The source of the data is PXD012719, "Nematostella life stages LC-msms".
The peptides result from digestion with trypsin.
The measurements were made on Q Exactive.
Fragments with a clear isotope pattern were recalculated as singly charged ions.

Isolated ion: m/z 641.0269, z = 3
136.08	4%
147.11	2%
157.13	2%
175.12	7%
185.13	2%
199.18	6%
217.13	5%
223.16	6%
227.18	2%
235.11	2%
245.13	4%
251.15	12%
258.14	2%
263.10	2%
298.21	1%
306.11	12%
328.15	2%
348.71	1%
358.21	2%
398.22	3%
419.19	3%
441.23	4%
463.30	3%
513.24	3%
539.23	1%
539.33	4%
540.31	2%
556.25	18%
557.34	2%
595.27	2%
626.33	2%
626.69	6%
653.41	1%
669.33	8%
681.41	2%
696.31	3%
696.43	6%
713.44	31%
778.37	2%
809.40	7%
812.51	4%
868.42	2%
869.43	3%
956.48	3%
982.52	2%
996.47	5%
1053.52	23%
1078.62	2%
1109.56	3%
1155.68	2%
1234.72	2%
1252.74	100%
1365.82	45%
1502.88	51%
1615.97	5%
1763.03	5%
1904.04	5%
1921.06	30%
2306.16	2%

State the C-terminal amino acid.
Arginine, written R.

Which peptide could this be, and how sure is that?
[+43.0058]-DFLHLPTEIVPATLRR
Assignment confidence: probable

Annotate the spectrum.
y1+: 175.12
y6+: 713.44
y7+: 812.51
y8++: 463.30
y10+: 1155.68
y11+: 1252.74
y12+: 1365.82
y13+: 1502.88
y14+: 1615.97
y14+++: 539.33
y15+: 1763.03
b2+: 306.11
b3+: 419.19
b4+: 556.25
b5+: 669.33
b8+: 996.47
b9+: 1109.56
y6-NH3++: 348.71
y11-H2O+: 1234.72
precursor+: 1921.06
int. LH-CO: 223.16
int. LH: 251.15
int. PTE: 328.15
int. FLH: 398.22
int. LPTE: 441.23